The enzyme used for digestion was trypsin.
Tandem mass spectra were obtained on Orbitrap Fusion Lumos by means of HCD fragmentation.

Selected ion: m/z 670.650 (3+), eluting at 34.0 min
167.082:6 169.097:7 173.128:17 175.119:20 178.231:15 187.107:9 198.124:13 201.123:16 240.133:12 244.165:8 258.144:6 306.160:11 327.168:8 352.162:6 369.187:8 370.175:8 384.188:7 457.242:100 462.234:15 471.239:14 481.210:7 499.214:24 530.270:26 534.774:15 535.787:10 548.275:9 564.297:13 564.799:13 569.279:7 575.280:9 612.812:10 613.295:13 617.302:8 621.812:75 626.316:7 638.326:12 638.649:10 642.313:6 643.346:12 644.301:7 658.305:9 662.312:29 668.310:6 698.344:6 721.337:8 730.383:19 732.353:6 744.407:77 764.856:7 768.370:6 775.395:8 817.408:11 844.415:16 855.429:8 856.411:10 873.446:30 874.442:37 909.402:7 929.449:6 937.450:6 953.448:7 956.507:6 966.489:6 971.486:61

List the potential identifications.
- RTSETSIS[Phospho]PPGSSIGSPNR (99%)

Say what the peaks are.
mz,ion
175.119,y1
240.133,internal SIG-H2O
258.144,internal SIG
369.187,y3-NH3
471.239,b9-H3PO4++
530.270,y5
534.774,y11++
548.275,b11-H3PO4++
569.279,y12-H3PO4++
575.280,b5
626.316,y6-NH3
643.346,y6
644.301,b6-H2O
662.312,b6
730.383,y7
775.395,b7
817.408,y8
844.415,b8-H3PO4
856.411,y9-H2O
874.442,y9
909.402,b18-H2O++
971.486,y10

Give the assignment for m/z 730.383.
The signal at m/z 730.383 corresponds to y7, namely the last 7 residues (SIGSPNR), charge 1+.

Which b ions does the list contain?
b5, b6 and b7.

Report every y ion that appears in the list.
y1, y5, y6, y7, y8, y9, y10 and y11.